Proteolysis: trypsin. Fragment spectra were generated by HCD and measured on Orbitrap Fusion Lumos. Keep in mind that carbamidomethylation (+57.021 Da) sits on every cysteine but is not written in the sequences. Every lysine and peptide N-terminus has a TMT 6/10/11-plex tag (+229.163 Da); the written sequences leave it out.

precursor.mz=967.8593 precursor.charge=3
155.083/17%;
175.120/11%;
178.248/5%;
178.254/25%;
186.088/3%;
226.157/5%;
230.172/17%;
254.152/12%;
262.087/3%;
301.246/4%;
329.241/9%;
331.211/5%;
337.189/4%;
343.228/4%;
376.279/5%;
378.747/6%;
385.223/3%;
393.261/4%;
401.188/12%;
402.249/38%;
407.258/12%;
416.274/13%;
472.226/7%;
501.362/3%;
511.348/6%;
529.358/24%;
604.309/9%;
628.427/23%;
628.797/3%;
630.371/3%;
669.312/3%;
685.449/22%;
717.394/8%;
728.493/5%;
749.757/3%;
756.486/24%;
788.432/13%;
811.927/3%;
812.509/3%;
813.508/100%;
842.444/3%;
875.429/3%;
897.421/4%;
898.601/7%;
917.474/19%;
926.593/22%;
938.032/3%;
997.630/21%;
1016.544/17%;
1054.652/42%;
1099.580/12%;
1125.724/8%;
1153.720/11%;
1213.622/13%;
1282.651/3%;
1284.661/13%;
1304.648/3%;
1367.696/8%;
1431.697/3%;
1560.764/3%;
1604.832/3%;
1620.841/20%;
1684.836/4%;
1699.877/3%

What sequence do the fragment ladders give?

The precursor at m/z 967.8593, charge 3+, has a neutral mass of 2900.556 Da.

y ions in order from the C-terminus, measured from water plus a proton (19.018):
y1 175.120: +156.102 = R
y ion 331.211: +156.091 = a gap consistent with R, or G + V
y ion 402.249: +71.038 = A
y ion 604.309: +202.060 = a gap consistent with A + M, or D + S
y ion 717.394: +113.085 = L/I
y ion 788.432: +71.038 = A
y ion 917.474: +129.042 = E
y ion 1016.544: +99.070 = V
Interval from the last y ion to the full peptide (MH+): 1885.02 = an unread stretch

b series (read from the N-terminus; start 1.007, a proton):
b1 329.241: +328.234 = V with the terminal +229.16
b2 416.274: +87.033 = S
b3 529.358: +113.084 = L/I
b4 628.427: +99.069 = V
b5 685.449: +57.022 = G
b6 756.486: +71.037 = A
b7 813.508: +57.022 = G
b8 926.593: +113.085 = L/I
b9 997.630: +71.037 = A
b10 1054.652: +57.022 = G
b11 1153.720: +99.068 = V

The complement of y 1016.544 lies 732.31 from b 1153.720: an unread stretch

Sequence with mass gaps: VSLVGAGLAGV{732.31}VEAL{202.060}A{156.091}R. L = Leu or Ile.

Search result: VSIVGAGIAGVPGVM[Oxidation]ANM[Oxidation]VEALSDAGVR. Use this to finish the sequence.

The gap of 732.31 is PGVM[Oxidation]ANM[Oxidation], calculated 732.293.
The gap of 202.060 is SD, calculated 202.059.
The gap of 156.091 is GV, calculated 156.090.
Its calculated mass is 2900.530 Da, and the precursor gives 2900.556.

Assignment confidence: secure
Marked peaks:
mz,ion
175.120,y_1
331.211,y_3
402.249,y_4
604.309,y_6
717.394,y_7
788.432,y_8
917.474,y_9
1016.544,y_10
329.241,b_1
416.274,b_2
529.358,b_3
628.427,b_4
685.449,b_5
756.486,b_6
813.508,b_7
926.593,b_8
997.630,b_9
1054.652,b_10
1153.720,b_11
385.223,y_4-NH3
1099.580,y_11-CH4SO
1213.622,y_12-CH4SO
1284.661,y_13-CH4SO
1431.697,y_14-CH4SO
1684.836,y_17-CH4SO
511.348,b_3-H2O
301.246,a_1
501.362,a_3
728.493,a_6
898.601,a_8
1125.724,a_11
155.083,internal-PG
186.088,internal-AN
254.152,internal-GVP
262.087,internal-NM[Oxidation]
401.188,internal-PGVM[Oxidation]
472.226,internal-PGVM[Oxidation]A
230.172,whole tag